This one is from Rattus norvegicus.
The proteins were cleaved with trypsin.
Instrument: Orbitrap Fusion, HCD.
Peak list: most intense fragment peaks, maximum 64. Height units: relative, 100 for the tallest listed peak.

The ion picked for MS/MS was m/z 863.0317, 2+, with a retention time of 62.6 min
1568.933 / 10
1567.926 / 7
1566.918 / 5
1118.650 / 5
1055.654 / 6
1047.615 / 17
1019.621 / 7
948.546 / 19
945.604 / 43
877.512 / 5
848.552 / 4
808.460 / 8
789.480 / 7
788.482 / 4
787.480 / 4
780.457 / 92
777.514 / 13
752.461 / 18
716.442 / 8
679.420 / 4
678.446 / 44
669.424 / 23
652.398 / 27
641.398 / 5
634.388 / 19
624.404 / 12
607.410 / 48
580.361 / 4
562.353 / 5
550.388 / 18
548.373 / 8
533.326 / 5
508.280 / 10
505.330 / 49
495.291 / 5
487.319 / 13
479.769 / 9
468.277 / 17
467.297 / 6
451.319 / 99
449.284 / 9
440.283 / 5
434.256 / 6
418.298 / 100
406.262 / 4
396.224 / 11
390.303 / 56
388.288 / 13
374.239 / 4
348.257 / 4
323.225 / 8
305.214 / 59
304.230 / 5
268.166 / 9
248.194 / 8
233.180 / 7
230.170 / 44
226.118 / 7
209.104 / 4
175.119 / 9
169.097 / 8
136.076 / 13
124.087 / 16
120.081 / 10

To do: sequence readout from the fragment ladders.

The precursor sits at m/z 863.0317 with charge 2+, so the neutral mass is 1724.049 Da.

For the y series, read from the C-terminus and start from water plus a proton (19.018):
y1 451.319: +432.301 = K(+304.21)
y2 550.388: +99.069 = V
y3 607.410: +57.022 = G
y4 678.446: +71.036 = A
y5 777.514: +99.068 = V
y6 848.552: +71.038 = A
y7 945.604: +97.052 = P
Gap between the last y ion and the whole peptide (MH+): 779.45 = unidentified residues

b ions, from the N-terminus, starting at a proton (1.007):
b1 418.298: +417.291 = L/I with the terminal +304.21
b2 505.330: +87.032 = S
b3 652.398: +147.068 = F
b4 780.457: +128.059 = Q
b5 877.512: +97.055 = P
b6 948.546: +71.034 = A
b7 1047.615: +99.069 = V
b8 1118.650: +71.035 = A
Interval from the last b ion to the full peptide (MH+ less H2O): 588.40 = perhaps K(+304.21) + R (order unknown)

The match is (+304.21)-ISFQPAVAGVK(+304.21) (calculated mass 1724.048 Da). The ladders do not distinguish L from I.

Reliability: 0.99
Explained peaks:
418.298: b1
451.319: y1
780.457: b4
305.214: intact tag
390.303: a1
505.330: b2
607.410: y3
678.446: y4
945.604: y7
652.398: b3
948.546: b6
634.388: b3-H2O
550.388: y2
752.461: a4
1047.615: b7
487.319: b2-H2O
777.514: y5
624.404: a3
396.224: internal QPAV
120.081: imm F
268.166: internal PAV
169.097: internal PA
226.118: internal QP
1019.621: a7
1118.650: b8
877.512: b5
495.291: internal PAVAGV
848.552: y6